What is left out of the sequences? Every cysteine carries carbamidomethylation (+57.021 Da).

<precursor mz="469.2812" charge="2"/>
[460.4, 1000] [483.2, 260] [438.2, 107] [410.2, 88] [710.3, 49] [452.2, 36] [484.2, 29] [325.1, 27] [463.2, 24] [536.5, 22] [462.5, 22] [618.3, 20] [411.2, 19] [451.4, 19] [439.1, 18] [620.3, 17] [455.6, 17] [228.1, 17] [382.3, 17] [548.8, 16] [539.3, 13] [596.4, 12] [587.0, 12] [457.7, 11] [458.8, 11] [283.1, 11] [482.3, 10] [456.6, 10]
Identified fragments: 325.1: b3-17 | 438.2: b4-17 | 439.1: b4-17 iso1 | 460.4: precursor-18(2+) | 483.2: y4 | 484.2: y4 iso1 | 710.3: y6
Interpretation: QVNITVQK(+8.01)
Chance of being right: 0.99
Lower-ranked matches: -
Modified residues: a heavy SILAC label on K8
Calculated monoisotopic mass: 936.5484 Da
Mass error: -0.6 ppm
Share of listed intensity explained: 78%
Backbone bonds with an ion: 2 of 7
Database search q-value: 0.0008
Precursor neutral mass: 936.548 Da
Residues the ladder does not order: Q1-V2, N3-I4, T5-K8

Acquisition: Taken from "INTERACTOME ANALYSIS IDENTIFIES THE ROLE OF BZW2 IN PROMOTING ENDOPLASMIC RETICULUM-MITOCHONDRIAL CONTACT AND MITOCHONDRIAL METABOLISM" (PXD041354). Sample organism: Homo sapiens. Experimental condition: strain: HEK293; material: cells; genotype: stable BZW2 expression; extract: anti-FLAG immunoprecipitation. Enzymatic digestion was performed using trypsin. Acquisition details: instrument Orbitrap Fusion, fragmentation CID. The fragment scans are low resolution (about ±0.5 m/z).